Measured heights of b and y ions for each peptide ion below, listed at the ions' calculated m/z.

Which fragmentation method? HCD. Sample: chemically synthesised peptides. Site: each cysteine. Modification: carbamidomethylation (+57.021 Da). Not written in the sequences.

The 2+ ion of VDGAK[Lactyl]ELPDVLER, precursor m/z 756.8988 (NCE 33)
175.119;137 <y1>
215.103;70 <b2>
272.124;191 <b3>
304.162;48 <y2>
343.161;46 <b4>
364.701;8 <y6^2+>
417.246;75 <y3>
421.243;5 <y7^2+>
516.314;246 <y4>
543.277;36 <b5>
585.822;31 <y9^2+>
631.341;49 <y5>
672.320;31 <b6>
728.394;1000 <y6>
785.404;10 <b7>
841.478;492 <y7>
970.520;675 <y8>
1170.636;357 <y9>
1241.674;48 <y10>
1298.695;72 <y11>
1413.722;32 <y12>

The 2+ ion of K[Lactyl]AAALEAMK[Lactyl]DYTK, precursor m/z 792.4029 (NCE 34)
147.113;134 <y1>
248.160;94 <y2>
272.160;446 <b2>
343.198;1000 <b3>
411.224;206 <y3>
414.235;163 <b4>
526.251;237 <y4>
527.319;23 <b5>
587.295;43 <b10^2+>
656.361;19 <b6>
719.350;14 <b12^2+>
726.367;208 <y5>
857.407;176 <y6>
928.444;297 <y7>
1057.487;355 <y8>
1170.571;310 <y9>
1173.582;19 <b10>
1241.608;241 <y10>
1312.645;303 <y11>
1383.682;117 <y12>

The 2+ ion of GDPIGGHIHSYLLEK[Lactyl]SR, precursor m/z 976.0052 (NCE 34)
175.119;411 <y1>
262.151;73 <y2>
270.108;133 <b3>
497.235;39 <b6>
591.310;80 <y4>
634.294;283 <b7>
704.394;104 <y5>
727.891;82 <y11^2+>
747.378;180 <b8>
756.402;80 <y12^2+>
784.913;217 <y13^2+>
817.478;105 <y6>
841.455;56 <y14^2+>
884.437;78 <b9>
889.981;734 <y15^2+>
980.541;174 <y7>
1067.573;545 <y8>
1204.632;1000 <y9>
1247.617;43 <b12>
1317.716;394 <y10>
1511.797;54 <y12>
1568.818;189 <y13>

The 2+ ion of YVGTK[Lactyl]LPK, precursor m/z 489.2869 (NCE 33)
147.113;104 <y1>
244.166;500 <y2>
263.139;146 <b2>
320.160;9 <b3>
357.250;116 <y3>
407.755;10 <y7^2+>
557.366;55 <y4>
621.324;10 <b5>
658.413;42 <y5>
715.435;1000 <y6>
814.503;177 <y7>

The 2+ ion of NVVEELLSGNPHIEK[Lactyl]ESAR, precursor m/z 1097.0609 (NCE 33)
175.119;169 <y1>
214.119;581 <b2>
246.156;40 <y2>
313.187;402 <b3>
333.188;181 <y3>
442.230;173 <b4>
462.231;89 <y4>
569.796;69 <y9^2+>
571.272;326 <b5>
662.347;214 <y5>
684.356;178 <b6>
698.844;67 <y12^2+>
755.386;75 <y13^2+>
791.389;307 <y6>
797.440;35 <b7>
904.473;253 <y7>
1041.532;88 <y8>
1138.585;1000 <y9>
1252.628;171 <y10>
1309.650;520 <y11>
1396.682;902 <y12>
1509.766;613 <y13>
1622.850;199 <y14>
1751.892;131 <y15>
1880.935;115 <y16>

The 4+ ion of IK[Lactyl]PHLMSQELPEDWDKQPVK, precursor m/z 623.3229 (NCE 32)
147.113;1000 <y1>
206.134;29 <b3^2+>
236.150;28 <y4^2+>
246.181;37 <y2>
274.663;25 <b4^2+>
300.197;61 <y5^2+>
314.207;946 <b2>
331.205;168 <b5^2+>
343.234;216 <y3>
382.193;13 <y9^3+>
396.725;48 <b6^2+>
411.260;73 <b3>
414.544;29 <y10^3+>
417.225;94 <b10^3+>
450.751;85 <y7^2+>
471.293;52 <y4>
504.271;99 <b8^2+>
508.264;196 <y8^2+>
548.319;541 <b4>
568.792;360 <b9^2+>
599.388;333 <y5>
621.312;955 <y10^2+>
625.334;411 <b10^2+>
648.324;16 <y16^3+>
661.403;125 <b5>
677.854;146 <y11^2+>
714.414;131 <y6>
742.375;98 <y12^2+>
792.444;134 <b6>
793.067;73 <y19^3+>
806.404;56 <y13^2+>
849.920;88 <y14^2+>
879.476;211 <b7>
900.494;208 <y7>
915.441;123 <y15^2+>
946.448;17 <b15^2+>
971.983;52 <y16^2+>
1007.534;47 <b8>
1010.496;59 <b16^2+>
1015.521;118 <y8>
1040.512;28 <y17^2+>
1074.525;28 <b17^2+>
1136.577;147 <b9>
1144.563;77 <y9>
1241.616;626 <y10>
1249.661;84 <b10>
1483.743;10 <y12>

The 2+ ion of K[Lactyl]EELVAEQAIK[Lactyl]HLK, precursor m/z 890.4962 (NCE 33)
147.113;102 <y1>
260.197;104 <y2>
330.166;578 <b2>
397.256;311 <y3>
459.209;896 <b3>
572.293;352 <b4>
597.372;285 <y4>
661.396;52 <y11^2+>
671.361;79 <b5>
710.456;118 <y5>
725.917;35 <y12^2+>
742.398;31 <b6>
781.493;131 <y6>
871.441;22 <b7>
909.552;188 <y7>
1038.594;307 <y8>
1070.536;40 <b9>
1109.631;1000 <y9>
1208.700;547 <y10>
1321.784;185 <y11>
1450.826;250 <y12>
1579.869;48 <y13>

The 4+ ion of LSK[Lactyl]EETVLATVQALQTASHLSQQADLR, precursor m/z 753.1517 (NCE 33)
175.119;234 <y1>
201.123;166 <b2>
288.203;1000 <y2>
330.166;74 <b5^2+>
380.690;18 <b6^2+>
401.239;58 <b3>
403.230;80 <y3>
409.212;12 <y7^2+>
409.214;12 <y11^3+>
430.224;75 <b7^2+>
474.267;117 <y4>
486.766;219 <b8^2+>
522.285;109 <b9^2+>
523.278;23 <y14^3+>
530.282;85 <b4>
534.283;88 <y9^2+>
572.808;52 <b10^2+>
577.799;82 <y10^2+>
602.326;140 <y5>
613.318;150 <y11^2+>
622.343;20 <b11^2+>
659.325;123 <b5>
663.842;318 <y12^2+>
721.891;32 <b13^2+>
727.871;229 <y13^2+>
730.384;147 <y6>
760.372;181 <b6>
778.432;34 <b14^2+>
784.413;525 <y14^2+>
784.427;525 <y22^3+>
817.416;574 <y7>
819.932;556 <y15^2+>
859.441;636 <b7>
883.961;678 <y16^2+>
930.500;386 <y8>
933.495;325 <y17^2+>
972.525;175 <b8>
984.019;313 <y18^2+>
1019.537;314 <y19^2+>
1043.562;91 <b9>
1067.559;385 <y9>
1076.079;74 <y20^2+>
1144.610;29 <b10>
1154.591;387 <y10>
1225.628;236 <y11>
1326.676;331 <y12>
1454.735;147 <y13>
1567.819;45 <y14>
1638.856;43 <y15>

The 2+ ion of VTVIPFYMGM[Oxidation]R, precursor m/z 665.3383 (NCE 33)
175.119;85 <y1>
201.123;294 <b2>
300.192;232 <b3>
379.176;37 <y3>
413.276;28 <b4>
459.204;194 <y7^2+>
510.216;42 <y4>
510.329;8 <b5>
515.746;24 <y8^2+>
673.280;141 <y5>
820.348;103 <y6>
917.401;1000 <y7>
1030.485;96 <y8>
1129.553;58 <y9>

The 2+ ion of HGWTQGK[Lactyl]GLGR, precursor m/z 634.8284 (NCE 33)
175.119;283 <y1>
195.088;721 <b2>
232.140;60 <y2>
381.167;195 <b3>
402.246;107 <y4>
602.362;51 <y5>
659.383;191 <y6>
787.442;188 <y7>
867.411;71 <b7>
888.490;584 <y8>
1074.569;574 <y9>
1131.591;1000 <y10>

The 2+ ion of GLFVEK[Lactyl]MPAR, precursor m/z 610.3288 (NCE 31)
171.113;336 <b2>
175.119;455 <y1>
246.156;42 <y2>
318.181;639 <b3>
337.686;19 <y5^2+>
343.209;393 <y3>
373.708;18 <b6^2+>
402.208;24 <y6^2+>
417.250;198 <b4>
439.228;27 <b7^2+>
474.249;384 <y4>
525.276;66 <y8^2+>
546.292;199 <b5>
674.365;542 <y5>
746.408;12 <b6>
803.408;1000 <y6>
877.449;9 <b7>
902.476;680 <y7>
1045.539;26 <b9>
1049.545;292 <y8>

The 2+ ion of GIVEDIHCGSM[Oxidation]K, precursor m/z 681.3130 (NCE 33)
147.113;312 <y1>
171.113;1000 <b2>
270.181;452 <b3>
294.148;110 <y2>
381.180;58 <y3>
399.224;107 <b4>
438.202;178 <y4>
514.251;174 <b5>
534.743;67 <b10^2+>
627.335;56 <b6>
764.394;109 <b7>
981.446;41 <b9>